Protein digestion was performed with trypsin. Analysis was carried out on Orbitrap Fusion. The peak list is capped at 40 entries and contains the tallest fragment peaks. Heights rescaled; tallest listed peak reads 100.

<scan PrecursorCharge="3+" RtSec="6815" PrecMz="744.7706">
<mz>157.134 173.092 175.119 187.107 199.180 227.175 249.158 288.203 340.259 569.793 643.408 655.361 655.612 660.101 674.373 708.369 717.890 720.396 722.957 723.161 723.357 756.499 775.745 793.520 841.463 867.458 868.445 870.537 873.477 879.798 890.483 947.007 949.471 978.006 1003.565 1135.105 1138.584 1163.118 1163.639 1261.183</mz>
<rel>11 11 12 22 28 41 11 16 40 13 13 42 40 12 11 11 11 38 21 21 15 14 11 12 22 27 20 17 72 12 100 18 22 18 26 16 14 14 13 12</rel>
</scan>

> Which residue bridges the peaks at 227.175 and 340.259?
Taking the difference yields 113.084, in agreement with leucine or isoleucine (L/I), residue mass 113.084.

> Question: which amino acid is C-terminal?
It is arginine (R).

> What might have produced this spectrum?
ILLLPKDPNDDKNIILEIR (99%)

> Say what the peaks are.
y1 +R	175.119
y2 +I	288.203
y5 +ILE	643.408
y6 +I	756.499
y7 +N	870.537
y12(2+)	720.396
y15(2+) +PKD	890.483
y17(2+) +LL	1003.565
b2 +IL	227.175
b3 +L	340.259
b7	793.520
a2	199.180

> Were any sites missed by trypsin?
2, located after K6 and K12.

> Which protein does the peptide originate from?
Peptide chain release factor 1 (prfA, A0A3E2VRQ8, Enterocloster citroniae), residues 97 to 115 (shared; other genes: 2).

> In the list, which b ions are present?
b2, b3 and b7.